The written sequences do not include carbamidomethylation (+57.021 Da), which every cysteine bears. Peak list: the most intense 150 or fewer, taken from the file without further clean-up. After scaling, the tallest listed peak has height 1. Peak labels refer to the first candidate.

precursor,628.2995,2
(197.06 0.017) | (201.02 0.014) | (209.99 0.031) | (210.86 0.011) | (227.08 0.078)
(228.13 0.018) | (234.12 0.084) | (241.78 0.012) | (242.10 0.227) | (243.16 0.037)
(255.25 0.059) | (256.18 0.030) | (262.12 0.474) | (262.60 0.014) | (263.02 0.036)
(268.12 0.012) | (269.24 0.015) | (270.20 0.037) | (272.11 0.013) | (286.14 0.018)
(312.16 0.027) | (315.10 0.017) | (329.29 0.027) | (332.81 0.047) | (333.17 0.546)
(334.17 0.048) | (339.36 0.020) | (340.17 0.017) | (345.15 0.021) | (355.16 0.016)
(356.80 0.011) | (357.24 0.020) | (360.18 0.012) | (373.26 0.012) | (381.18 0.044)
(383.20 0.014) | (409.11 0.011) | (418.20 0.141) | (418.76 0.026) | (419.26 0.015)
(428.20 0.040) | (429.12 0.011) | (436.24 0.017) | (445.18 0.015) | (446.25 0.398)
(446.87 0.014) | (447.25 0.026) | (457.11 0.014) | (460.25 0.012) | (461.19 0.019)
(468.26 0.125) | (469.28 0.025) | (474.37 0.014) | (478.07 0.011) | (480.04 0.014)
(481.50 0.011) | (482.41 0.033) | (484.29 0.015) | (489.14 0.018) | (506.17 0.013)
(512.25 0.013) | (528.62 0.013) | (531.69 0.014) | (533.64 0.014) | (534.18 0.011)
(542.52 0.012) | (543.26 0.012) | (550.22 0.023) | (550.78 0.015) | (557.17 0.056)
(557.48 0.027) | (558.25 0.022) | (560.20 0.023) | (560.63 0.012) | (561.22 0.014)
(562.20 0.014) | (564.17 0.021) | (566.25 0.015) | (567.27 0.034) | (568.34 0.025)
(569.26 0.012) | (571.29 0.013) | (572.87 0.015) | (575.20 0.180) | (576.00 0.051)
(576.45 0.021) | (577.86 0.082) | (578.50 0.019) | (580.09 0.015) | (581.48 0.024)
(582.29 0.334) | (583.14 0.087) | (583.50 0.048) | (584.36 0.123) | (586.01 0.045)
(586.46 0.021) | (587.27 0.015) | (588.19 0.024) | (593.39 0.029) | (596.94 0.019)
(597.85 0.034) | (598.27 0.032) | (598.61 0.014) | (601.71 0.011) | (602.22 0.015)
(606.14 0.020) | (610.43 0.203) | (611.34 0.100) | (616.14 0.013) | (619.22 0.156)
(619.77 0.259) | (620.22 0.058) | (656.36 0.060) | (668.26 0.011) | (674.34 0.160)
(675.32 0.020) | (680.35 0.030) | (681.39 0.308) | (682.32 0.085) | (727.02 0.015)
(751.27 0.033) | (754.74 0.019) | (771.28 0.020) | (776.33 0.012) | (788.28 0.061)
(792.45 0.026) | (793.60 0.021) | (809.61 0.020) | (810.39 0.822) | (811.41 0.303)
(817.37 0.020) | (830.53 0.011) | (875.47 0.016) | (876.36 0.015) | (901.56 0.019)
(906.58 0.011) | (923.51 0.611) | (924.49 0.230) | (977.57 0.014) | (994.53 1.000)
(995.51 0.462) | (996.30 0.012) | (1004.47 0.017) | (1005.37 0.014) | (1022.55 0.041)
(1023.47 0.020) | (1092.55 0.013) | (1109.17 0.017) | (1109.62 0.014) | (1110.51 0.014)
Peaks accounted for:
mz,ion
381.18,y3
468.26,y4
582.29,y5
681.39,y6
810.39,y7
923.51,y8
994.53,y9
577.86,y10^2
262.12,b2
333.17,b3
446.25,b4
575.20,b5
674.34,b6
788.28,b7
1022.55,b9
792.45,y7-H2O
428.20,b4-H2O
557.17,b5-H2O
656.36,b6-H2O
418.20,a4
234.12,y2 or a2
619.22,parent-H2O^2
429.12,b4-H2O+i
469.28,y4+i
583.14,y5+i
675.32,b6+i
682.32,y6+i
811.41,y7+i
924.49,y8+i
995.51,y9+i
1023.47,b9+i
Best hit: TCAIEVNSFSK
Confidence in the match: 99%
Molecular formula: C53H86N14O19S
Calculated monoisotopic mass: 1254.5914 Da
Mass error: -5.6 ppm
Intensity explained: 68%
Cleavages seen: 9 of 10
Protein match: Aminotransferase class I/classII large domain-containing protein (AB1Y20_015274, A0AB34JX97)
Position in protein: 284-294
Organism: Prymnesium parvum
Residues the ladder does not order: S10-K11

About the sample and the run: organism=Prymnesium parvum. Sample conditions: strain: 12B1; material: lyophilized cell pellet; extract: tryptic peptides (urea/SDS lysate). Protease used: trypsin. Data were collected with CID fragmentation on Orbitrap Fusion. Low-resolution MS/MS; allow 0.5 m/z on fragment masses.